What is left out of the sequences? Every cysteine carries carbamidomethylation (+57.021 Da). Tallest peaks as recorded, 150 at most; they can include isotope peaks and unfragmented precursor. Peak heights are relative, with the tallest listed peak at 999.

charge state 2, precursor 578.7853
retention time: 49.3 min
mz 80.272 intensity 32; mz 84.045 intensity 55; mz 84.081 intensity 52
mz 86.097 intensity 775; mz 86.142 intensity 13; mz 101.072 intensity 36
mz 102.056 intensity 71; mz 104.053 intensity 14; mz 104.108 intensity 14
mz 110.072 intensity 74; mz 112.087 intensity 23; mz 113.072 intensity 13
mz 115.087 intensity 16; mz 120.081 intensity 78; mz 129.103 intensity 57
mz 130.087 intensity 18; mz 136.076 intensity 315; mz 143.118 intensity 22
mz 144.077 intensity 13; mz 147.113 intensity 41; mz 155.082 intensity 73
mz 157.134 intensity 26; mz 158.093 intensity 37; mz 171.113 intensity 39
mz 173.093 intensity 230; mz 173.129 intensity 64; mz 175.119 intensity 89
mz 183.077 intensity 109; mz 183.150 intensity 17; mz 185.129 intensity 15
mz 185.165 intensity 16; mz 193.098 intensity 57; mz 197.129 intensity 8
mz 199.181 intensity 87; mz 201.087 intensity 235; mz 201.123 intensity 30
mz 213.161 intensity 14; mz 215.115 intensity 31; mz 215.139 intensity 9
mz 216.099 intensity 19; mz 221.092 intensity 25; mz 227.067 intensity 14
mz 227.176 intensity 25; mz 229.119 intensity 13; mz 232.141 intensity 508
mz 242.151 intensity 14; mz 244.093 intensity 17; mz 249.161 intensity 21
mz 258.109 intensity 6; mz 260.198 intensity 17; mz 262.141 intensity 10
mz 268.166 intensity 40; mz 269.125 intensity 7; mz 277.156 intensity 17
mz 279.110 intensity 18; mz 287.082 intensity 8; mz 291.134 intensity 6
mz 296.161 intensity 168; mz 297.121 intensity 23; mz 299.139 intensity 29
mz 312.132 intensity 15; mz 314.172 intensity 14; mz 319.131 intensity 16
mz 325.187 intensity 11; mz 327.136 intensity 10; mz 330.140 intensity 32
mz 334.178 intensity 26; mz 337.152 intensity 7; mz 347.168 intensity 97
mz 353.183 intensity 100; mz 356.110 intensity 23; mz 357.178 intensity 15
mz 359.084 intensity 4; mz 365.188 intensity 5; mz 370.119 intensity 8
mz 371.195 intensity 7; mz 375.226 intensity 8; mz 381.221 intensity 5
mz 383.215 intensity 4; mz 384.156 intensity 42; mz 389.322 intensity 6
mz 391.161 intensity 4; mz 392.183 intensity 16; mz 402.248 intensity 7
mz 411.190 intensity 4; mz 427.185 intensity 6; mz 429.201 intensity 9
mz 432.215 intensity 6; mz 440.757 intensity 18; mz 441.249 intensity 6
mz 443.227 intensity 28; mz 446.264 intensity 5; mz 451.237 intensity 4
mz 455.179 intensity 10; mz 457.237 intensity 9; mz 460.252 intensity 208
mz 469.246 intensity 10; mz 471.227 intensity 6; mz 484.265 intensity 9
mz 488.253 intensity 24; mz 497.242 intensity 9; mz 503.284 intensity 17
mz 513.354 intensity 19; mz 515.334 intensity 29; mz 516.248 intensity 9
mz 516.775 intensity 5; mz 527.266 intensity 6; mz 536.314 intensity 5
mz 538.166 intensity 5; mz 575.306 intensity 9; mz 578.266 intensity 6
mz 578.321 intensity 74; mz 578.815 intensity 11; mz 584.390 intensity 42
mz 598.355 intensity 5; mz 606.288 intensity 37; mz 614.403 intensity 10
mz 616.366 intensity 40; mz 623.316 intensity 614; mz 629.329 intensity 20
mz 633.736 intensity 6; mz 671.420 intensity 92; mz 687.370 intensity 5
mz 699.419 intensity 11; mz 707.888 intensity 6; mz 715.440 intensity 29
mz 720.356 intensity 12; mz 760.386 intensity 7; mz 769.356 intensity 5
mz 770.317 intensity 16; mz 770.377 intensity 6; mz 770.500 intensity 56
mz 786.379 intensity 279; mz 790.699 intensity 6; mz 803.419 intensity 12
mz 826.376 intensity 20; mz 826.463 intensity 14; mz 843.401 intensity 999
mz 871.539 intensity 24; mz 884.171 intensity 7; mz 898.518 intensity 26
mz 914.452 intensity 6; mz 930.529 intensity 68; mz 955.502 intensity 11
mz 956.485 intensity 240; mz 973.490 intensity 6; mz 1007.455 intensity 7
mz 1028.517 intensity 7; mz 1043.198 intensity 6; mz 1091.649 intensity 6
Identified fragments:
- 175.119: y(1) +R
- 232.141: y(2) +G
- 347.168: y(3) +D
- 460.252: y(4) +L
- 623.316: y(5) +Y
- 786.379: y(6) +Y
- 843.401: y(7) +G
- 956.485: y(8) +L
- 201.087: b(2) +EA
- 314.172: b(3) +L
- 371.195: b(4) +G
- 158.093: y(1)-NH3
- 215.115: y(2)-NH3
- 330.140: y(3)-NH3
- 443.227: y(4)-NH3
- 606.288: y(5)-NH3
- 769.356: y(6)-NH3
- 826.376: y(7)-NH3
- 183.077: b(2)-H2O
- 296.161: b(3)-H2O
- 353.183: b(4)-H2O
- 516.248: b(5)-H2O
- 102.056: a(1)
- 173.093: a(2)
- 143.118: internal LG-CO
- 157.134: internal AL-CO
- 171.113: internal LG
- 185.129: internal AL
- 193.098: internal GY-CO
- 201.123: internal LD-CO
- 221.092: internal GY
- 229.119: internal LD
- 242.151: internal ALG
- 249.161: internal YL-CO
- 277.156: internal YL
- 299.139: internal YY-CO
- 327.136: internal YY
- 334.178: internal LGY
- 384.156: internal GYY
- 392.183: internal YLD
- 497.242: internal LGYY
- 84.045: imm. E-H2O
- 86.097: imm. L/I
- 112.087: imm. R-NH3
- 136.076: imm. Y
Likeliest peptide: EALGYYLDGR
P(correct): 0.99
Modified residues: none; Theoretical neutral mass: 1155.5560 Da; Matched intensity: 74%; Bond coverage: 8 of 9; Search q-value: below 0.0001; Protein match: YmdB family metallophosphoesterase (FUT82_07100, A0A0B7GTM3); Neutral mass: 1155.556 Da

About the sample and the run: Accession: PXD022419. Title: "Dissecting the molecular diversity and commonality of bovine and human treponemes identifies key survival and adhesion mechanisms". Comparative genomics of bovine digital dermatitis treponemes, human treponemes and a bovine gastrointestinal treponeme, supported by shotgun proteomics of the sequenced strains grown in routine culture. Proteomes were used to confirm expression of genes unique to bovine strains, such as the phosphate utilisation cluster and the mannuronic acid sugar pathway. Sample details: organism: Treponema phagedenis; material: cell pellet. The peptides come from proteins digested with trypsin. The experiment used Q Exactive as its mass spectrometer.